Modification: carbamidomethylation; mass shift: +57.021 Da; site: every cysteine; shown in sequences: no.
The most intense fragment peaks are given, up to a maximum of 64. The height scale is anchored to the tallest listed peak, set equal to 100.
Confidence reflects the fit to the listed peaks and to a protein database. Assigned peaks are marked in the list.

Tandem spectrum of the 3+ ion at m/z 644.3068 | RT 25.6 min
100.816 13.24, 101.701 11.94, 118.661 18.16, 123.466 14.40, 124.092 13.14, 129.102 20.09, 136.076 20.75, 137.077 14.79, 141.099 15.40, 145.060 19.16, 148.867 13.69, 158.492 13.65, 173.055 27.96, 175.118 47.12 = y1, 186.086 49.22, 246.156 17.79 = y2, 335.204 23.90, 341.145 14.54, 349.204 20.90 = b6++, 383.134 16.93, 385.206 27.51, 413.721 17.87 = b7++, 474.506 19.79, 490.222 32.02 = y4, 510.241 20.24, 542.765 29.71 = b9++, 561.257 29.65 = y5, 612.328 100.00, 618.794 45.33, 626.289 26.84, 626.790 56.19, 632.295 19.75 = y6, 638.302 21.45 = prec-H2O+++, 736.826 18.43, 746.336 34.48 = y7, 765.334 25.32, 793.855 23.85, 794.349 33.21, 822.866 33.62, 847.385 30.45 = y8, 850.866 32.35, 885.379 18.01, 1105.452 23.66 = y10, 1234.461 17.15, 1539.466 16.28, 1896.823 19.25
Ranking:
1. RSKPEVEEETNAADEAR | 99%
Monoisotopic mass: 1929.9028 Da
Precursor mass error: -2.2 ppm
Matched intensity: 28%
Bond coverage: 9 of 16
Protein's organism: Marchantia polymorpha
Precursor neutral mass: 1929.899 Da
Residues the ladder does not order: R1-V6, D14-E15

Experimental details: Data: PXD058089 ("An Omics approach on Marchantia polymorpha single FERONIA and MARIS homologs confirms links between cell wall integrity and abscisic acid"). Species of origin: Marchantia polymorpha. The sample: run type: fraction series; material: thallus with rhizoids; pooled conditions: Tak-1, Tak-2, Mpfer-1, Mpmri-1; extract: strong cation exchange fractionation; fraction: SCX fraction 8. Digestion: trypsin. Precursors were fragmented using HCD; instrument: Q Exactive Plus.